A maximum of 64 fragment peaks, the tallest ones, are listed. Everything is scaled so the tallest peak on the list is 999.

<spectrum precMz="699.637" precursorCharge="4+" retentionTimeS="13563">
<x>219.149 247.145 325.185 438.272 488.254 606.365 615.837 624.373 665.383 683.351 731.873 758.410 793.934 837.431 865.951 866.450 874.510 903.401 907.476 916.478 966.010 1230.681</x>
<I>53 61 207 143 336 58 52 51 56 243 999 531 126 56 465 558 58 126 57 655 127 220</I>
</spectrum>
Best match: AGIPAGVLSVVTGSAGEVGGELTGNSLVRK 0.90
Molecular formula: C120H207N35O41 | Calculated monoisotopic mass: 2794.5189 Da | Matched intensity: 63% | Bonds covered: 9 of 29 | Taxon: Pseudomonas putida | Neutral mass: 2794.519 Da | Order not fixed by the main ion series: A1-V10, G16-E17, G19-L22, T23-K30
Peak labels:
916.478 y19^2+
866.450 y18^2+ isotope
758.410 y15^2+
865.951 y18^2+
1230.681 y12
325.185 internal PAGV
438.272 internal PAGVL
966.010 y20^2+
793.934 y16^2+
874.510 y8
907.476 y19-H2O^2+
837.431 y17^2+
665.383 y13^2+
615.837 y12^2+

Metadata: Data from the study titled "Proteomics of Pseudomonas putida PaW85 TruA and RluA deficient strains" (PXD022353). Biological source: Pseudomonas putida KT2440. Sample conditions: strain: PaW85 (KT2440 isogenic); material: whole cells; genotype: wild type; medium: M9 glucose + casamino acids; time: mid-log phase. The peptides come from proteins digested with trypsin. Measurements were performed with LTQ Orbitrap XL as the instrument.